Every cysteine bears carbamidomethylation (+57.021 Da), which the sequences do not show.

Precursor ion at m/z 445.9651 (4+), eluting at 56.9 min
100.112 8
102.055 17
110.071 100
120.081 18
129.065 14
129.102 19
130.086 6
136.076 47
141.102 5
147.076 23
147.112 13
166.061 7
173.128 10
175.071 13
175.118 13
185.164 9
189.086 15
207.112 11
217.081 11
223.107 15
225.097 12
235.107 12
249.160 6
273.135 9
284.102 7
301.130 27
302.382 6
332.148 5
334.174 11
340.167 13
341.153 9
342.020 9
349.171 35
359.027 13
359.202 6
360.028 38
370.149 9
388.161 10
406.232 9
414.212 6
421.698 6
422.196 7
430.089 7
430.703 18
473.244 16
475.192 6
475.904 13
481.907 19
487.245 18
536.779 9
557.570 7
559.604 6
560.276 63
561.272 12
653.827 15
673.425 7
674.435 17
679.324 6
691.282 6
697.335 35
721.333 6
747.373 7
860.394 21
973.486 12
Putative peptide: SSYHSFVLYHSNSPR - 99%
Mods: none
Backbone bonds with an ion: 11 of 14
Order not fixed by the main ion series: S5-F6, S13-P14
Identified fragments: 175.12 [y1]; 359.20 [y3]; 473.24 [y4]; 560.28 [y5]; 697.34 [y6]; 349.17 [y6^2]; 860.39 [y7]; 430.70 [y7^2]; 973.49 [y8]; 487.25 [y8^2]; 536.78 [y9^2]; 653.83 [y11^2]; 481.91 [y12^3]; 175.07 [b2]; 475.19 [b4]; 679.32 [y6-H2O]; 340.17 [y6-H2O^2]; 421.70 [y7-H2O^2]; 691.28 [b6-H2O]; 147.08 [a2]; 207.11 [SF-CO internal]; 225.10 [HS internal]; 235.11 [SF internal]; 273.14 [YH-CO internal]; 301.13 [YH internal]; 334.17 [SFV internal]; 370.15 [SYH-H2O internal]; 388.16 [SYH internal]; 414.21 [LYH internal]; 110.07 [Imm-H]; 120.08 [Imm-F]; 136.08 [Imm-Y]; 422.20 [y7-H2O^2 isotope]; 561.27 [y5 isotope]

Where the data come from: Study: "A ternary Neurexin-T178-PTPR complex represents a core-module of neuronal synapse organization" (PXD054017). Organisms in this study: Mus musculus and Rattus norvegicus. Conditions of this sample: material: brain membrane fraction; treatment: none (input membranes); method: Q Exactive HF-X, HCD top25. Proteins were proteolysed with trypsin. Spectra were acquired by HCD fragmentation.